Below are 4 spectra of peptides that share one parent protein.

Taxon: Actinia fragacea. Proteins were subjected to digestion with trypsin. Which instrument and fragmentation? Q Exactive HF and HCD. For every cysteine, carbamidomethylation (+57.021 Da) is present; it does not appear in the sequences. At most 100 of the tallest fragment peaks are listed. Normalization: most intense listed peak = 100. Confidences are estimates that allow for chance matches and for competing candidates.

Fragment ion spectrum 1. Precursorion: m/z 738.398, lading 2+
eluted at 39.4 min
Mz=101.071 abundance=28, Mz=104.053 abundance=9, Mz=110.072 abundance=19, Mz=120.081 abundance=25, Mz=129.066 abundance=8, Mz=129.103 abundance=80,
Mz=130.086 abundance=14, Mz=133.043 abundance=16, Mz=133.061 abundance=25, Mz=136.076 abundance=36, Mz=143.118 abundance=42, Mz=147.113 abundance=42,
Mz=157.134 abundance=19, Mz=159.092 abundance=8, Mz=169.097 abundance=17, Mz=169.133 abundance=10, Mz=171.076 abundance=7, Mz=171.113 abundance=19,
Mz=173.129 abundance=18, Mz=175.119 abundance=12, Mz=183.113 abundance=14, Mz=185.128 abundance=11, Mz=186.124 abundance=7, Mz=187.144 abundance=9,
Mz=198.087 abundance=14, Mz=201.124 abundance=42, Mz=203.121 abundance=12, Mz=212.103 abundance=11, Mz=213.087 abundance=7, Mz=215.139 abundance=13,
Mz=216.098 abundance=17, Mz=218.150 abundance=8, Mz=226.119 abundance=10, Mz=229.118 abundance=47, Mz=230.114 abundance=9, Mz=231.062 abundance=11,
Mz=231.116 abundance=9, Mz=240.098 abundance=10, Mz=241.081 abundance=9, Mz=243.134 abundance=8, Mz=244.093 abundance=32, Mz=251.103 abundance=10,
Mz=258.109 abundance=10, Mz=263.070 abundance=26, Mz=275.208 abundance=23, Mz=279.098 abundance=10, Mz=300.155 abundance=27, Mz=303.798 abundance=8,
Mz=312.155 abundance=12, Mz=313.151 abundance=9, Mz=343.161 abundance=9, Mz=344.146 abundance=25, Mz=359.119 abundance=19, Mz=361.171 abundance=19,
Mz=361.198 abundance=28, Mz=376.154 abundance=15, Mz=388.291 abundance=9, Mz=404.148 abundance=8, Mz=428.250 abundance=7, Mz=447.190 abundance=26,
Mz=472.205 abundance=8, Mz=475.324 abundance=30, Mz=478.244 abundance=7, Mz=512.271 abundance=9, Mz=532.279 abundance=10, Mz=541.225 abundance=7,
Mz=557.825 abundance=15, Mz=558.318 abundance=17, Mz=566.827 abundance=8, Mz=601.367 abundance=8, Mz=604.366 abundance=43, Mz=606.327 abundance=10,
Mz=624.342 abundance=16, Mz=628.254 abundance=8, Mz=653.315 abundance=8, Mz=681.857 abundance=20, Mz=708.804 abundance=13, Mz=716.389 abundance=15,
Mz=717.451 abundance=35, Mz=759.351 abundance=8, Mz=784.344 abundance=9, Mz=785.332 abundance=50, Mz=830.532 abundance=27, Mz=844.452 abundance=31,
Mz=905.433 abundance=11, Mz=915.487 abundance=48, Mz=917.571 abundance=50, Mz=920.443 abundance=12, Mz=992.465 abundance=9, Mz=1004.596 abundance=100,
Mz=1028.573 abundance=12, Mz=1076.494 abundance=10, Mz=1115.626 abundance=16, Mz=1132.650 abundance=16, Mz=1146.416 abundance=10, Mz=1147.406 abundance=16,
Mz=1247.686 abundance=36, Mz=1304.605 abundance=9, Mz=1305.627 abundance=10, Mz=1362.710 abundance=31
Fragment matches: y1 +K at 147.11, y2 +K at 275.21, y3 +L at 388.29, y4 +S at 475.32, y5 +E at 604.37, y6 +I at 717.45, y7 +L at 830.53, y8 +S at 917.57, y9 +S at 1004.60, y10 +Q at 1132.65, y10^2 at 566.83, y11 +D at 1247.69, y11^2 at 624.34, y12 +D at 1362.71, y12^2 at 681.86, b2 +ID at 229.12, b3 +D at 344.15, b4 +Q at 472.21, b7 +SSL at 759.35, y1-H2O at 129.10, y1-NH3 at 130.09, y10-NH3 at 1115.63, y10-H2O^2 at 557.83, y10-NH3^2 at 558.32, b5-H2O at 541.23, b6-H2O at 628.25, a2 at 201.12, internal-DDQ at 359.12, imm Q at 101.07
Suggested sequence: IDDQSSLIESLKK 90%

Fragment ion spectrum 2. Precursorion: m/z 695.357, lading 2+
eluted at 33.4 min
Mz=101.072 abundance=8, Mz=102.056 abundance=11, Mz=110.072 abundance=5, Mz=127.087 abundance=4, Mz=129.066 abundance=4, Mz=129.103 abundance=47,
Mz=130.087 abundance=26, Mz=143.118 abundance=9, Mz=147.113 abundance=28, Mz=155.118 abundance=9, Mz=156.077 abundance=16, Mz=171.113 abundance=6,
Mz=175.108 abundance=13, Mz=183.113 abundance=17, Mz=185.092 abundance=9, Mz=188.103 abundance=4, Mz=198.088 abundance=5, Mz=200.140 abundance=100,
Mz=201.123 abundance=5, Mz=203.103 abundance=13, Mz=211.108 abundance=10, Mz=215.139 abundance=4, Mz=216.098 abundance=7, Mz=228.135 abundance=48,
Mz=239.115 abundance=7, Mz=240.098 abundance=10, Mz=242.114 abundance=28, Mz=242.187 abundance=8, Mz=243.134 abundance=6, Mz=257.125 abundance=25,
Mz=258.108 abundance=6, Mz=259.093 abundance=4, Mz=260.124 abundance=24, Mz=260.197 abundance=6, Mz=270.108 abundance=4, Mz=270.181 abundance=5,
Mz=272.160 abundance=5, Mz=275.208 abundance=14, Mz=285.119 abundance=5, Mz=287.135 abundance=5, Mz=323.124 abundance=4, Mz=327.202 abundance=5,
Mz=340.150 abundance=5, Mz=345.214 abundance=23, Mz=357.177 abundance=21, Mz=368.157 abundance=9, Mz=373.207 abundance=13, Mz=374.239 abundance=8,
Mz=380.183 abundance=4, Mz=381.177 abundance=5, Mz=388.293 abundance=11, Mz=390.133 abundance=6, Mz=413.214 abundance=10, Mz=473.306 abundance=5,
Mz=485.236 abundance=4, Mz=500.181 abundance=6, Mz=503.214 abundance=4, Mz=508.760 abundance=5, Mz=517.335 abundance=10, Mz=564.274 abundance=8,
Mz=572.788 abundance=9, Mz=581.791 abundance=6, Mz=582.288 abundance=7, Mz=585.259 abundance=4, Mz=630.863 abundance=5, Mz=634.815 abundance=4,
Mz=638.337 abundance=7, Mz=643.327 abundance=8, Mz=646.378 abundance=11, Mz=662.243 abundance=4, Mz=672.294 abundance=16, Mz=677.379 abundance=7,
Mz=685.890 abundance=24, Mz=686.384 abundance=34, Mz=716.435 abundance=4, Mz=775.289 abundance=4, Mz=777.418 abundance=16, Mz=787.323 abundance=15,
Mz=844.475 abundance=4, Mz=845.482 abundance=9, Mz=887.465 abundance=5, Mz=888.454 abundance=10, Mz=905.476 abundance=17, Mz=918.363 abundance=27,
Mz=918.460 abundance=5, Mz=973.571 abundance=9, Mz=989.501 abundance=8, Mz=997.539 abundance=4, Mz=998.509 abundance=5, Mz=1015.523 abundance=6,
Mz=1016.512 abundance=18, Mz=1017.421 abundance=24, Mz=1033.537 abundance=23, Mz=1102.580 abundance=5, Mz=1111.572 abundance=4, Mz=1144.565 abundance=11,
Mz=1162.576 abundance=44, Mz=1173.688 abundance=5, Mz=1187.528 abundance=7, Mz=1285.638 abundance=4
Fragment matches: y1 +K at 147.11, y2 +K at 275.21, y3 +L at 388.29, y4 +E at 517.34, y5 +E at 646.38, y6 +M at 777.42, y7 +Q at 905.48, y8 +Q at 1033.54, y9 +E at 1162.58, y9^2 at 581.79, y10^2 +L at 638.34, b2 +NL at 228.14, b3 +E at 357.18, b4 +Q at 485.24, y1-H2O at 129.10, y1-NH3 at 130.09, y7-H2O at 887.47, y7-NH3 at 888.45, y8-H2O at 1015.52, y8-NH3 at 1016.51, y8-NH3^2 at 508.76, y9-H2O at 1144.57, y9-H2O^2 at 572.79, b2-NH3 at 211.11, b3-NH3 at 340.15, a2 at 200.14, internal-MEE at 390.13, internal-MEEL at 503.21, imm Q at 101.07, imm E at 102.06, y9^2+i at 582.29
Suggested sequence: NLEQQMEELKK 99%

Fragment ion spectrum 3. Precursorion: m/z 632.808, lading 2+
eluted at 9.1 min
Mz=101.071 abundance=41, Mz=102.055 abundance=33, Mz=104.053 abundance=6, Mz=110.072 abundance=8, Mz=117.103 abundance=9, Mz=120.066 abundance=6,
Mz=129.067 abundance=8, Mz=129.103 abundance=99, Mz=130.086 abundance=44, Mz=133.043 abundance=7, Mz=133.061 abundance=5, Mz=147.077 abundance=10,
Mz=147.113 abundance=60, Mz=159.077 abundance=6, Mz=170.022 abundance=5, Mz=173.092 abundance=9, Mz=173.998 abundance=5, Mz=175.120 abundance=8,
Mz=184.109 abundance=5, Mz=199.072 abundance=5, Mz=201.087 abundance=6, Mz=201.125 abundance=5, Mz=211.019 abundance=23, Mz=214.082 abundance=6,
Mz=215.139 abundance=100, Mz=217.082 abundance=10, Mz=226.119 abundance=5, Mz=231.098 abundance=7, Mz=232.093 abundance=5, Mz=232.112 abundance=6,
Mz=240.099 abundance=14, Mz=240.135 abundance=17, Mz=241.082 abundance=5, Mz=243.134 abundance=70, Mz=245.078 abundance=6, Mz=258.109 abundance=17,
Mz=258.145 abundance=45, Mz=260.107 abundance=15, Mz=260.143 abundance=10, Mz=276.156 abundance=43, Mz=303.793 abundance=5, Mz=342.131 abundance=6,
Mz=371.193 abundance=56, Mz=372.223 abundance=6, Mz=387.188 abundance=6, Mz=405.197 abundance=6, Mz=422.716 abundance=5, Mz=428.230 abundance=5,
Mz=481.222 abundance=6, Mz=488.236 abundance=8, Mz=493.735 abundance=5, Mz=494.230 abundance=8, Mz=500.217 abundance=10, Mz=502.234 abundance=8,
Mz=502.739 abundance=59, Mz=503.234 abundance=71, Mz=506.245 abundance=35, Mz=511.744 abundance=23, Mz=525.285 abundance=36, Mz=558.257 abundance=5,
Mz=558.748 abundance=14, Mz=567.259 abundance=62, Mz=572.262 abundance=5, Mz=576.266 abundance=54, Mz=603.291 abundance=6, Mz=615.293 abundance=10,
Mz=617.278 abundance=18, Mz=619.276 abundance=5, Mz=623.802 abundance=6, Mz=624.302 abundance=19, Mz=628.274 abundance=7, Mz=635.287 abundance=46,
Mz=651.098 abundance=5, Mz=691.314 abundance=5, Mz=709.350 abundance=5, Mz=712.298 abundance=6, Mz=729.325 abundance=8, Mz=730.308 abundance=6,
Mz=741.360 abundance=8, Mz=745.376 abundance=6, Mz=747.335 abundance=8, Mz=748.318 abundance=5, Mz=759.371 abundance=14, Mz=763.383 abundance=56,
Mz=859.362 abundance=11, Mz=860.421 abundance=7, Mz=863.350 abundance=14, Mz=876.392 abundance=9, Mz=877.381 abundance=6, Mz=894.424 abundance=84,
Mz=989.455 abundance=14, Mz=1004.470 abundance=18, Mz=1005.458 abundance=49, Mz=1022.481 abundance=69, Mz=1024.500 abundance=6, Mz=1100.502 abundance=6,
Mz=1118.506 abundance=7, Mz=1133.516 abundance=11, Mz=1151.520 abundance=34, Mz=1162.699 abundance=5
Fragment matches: y1 +K at 147.11, y2 +E at 276.16, y3 +E at 405.20, y4 +T at 506.25, y5 +E at 635.29, y6 +K at 763.38, y7 +M at 894.42, y8 +Q at 1022.48, y8^2 at 511.74, y9 +E at 1151.52, y9^2 at 576.27, b2 +IE at 243.13, b3 +Q at 371.19, b4 +M at 502.23, b6 +KE at 759.37, b7 +T at 860.42, b8 +E at 989.46, b9 +E at 1118.51, y1-H2O at 129.10, y1-NH3 at 130.09, y2-H2O at 258.15, y3-H2O at 387.19, y4-H2O at 488.24, y5-H2O at 617.28, y6-H2O at 745.38, y8-H2O at 1004.47, y8-NH3 at 1005.46, y8-H2O^2 at 502.74, y8-NH3^2 at 503.23, y9-H2O at 1133.52, y9-H2O^2 at 567.26, b6-H2O at 741.36, b9-H2O at 1100.50, a2 at 215.14, p-H2O^2 at 623.80, internal-ET at 231.10, internal-QM-CO at 232.11, internal-EQ-H2O at 240.10, internal-EQ at 258.11, internal-QM at 260.11, internal-MK at 260.14, imm Q at 101.07, imm E at 102.06, imm M at 104.05
Suggested sequence: IEQMKETEEK 99%

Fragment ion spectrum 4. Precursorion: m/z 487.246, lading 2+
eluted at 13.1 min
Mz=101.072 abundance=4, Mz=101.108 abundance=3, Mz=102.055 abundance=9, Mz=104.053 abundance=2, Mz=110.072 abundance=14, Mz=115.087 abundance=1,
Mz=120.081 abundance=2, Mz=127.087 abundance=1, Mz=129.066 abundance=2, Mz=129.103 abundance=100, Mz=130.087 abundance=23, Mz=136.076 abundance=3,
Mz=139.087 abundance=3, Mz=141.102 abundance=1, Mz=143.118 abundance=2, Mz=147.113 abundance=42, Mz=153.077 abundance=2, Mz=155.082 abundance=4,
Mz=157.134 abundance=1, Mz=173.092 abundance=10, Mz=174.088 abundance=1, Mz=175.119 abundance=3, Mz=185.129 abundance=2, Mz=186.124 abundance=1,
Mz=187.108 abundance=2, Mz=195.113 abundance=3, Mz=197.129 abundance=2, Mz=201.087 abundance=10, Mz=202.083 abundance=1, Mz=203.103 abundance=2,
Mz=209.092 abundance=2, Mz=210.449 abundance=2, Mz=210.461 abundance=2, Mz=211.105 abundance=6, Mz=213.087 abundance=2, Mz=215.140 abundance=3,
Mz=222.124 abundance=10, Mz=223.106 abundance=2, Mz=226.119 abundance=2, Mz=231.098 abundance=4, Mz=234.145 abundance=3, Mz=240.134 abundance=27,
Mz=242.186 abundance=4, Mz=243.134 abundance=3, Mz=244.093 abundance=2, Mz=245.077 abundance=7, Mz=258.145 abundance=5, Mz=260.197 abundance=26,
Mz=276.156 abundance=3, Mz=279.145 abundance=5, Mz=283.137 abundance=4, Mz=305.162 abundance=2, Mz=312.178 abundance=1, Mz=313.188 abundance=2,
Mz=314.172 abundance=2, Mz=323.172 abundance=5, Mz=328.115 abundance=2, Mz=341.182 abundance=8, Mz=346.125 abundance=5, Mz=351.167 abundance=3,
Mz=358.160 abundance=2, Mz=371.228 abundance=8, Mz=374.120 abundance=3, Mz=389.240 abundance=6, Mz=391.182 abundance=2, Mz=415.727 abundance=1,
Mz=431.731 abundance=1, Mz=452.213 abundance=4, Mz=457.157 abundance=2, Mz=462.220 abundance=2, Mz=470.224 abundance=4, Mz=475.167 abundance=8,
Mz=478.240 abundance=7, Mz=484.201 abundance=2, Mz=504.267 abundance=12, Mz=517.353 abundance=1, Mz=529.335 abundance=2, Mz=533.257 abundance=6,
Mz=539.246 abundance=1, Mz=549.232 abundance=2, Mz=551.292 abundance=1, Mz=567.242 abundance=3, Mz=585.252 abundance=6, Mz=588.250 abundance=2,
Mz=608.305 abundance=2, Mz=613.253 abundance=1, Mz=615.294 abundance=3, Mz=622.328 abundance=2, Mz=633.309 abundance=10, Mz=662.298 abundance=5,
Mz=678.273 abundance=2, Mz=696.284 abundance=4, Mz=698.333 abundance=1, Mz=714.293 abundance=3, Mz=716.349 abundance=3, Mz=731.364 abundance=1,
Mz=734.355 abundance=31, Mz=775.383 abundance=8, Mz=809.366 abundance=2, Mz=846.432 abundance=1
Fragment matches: y1 +K at 147.11, y2 +L at 260.20, y3 +E at 389.24, y4 +D at 504.27, y5 +E at 633.31, y6 +T at 734.36, y7^2 +K at 431.73, b2 +[Gln->pyro-Glu]-QK at 240.13, b3 +T at 341.18, b4 +E at 470.22, b5 +D at 585.25, b6 +E at 714.29, y1-H2O at 129.10, y1-NH3 at 130.09, y2-H2O at 242.19, y3-H2O at 371.23, y5-H2O at 615.29, y6-H2O at 716.35, b2-H2O at 222.12, b2-NH3 at 223.11, b3-H2O at 323.17, b4-H2O at 452.21, b5-H2O at 567.24, b6-H2O at 696.28, b7-H2O at 809.37, a3 at 313.19, p-H2O^2 at 478.24, internal-TE-CO at 203.10, internal-TE-H2O at 213.09, internal-EL-CO at 215.14, internal-TE at 231.10, internal-EL at 243.13, internal-ED at 245.08, internal-TED-H2O at 328.12, internal-TED at 346.13, internal-DEL at 358.16, internal-EDE at 374.12, internal-TEDE at 475.17, imm Q at 101.07, imm K at 101.11, imm E at 102.06
Suggested sequence: [Gln->pyro-Glu]-QKTEDELK 99%

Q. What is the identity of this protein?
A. Myosin heavy chain, striated muscle-like isoform X1 (LOC116299520, A0A6P8IE54, Actinia tenebrosa).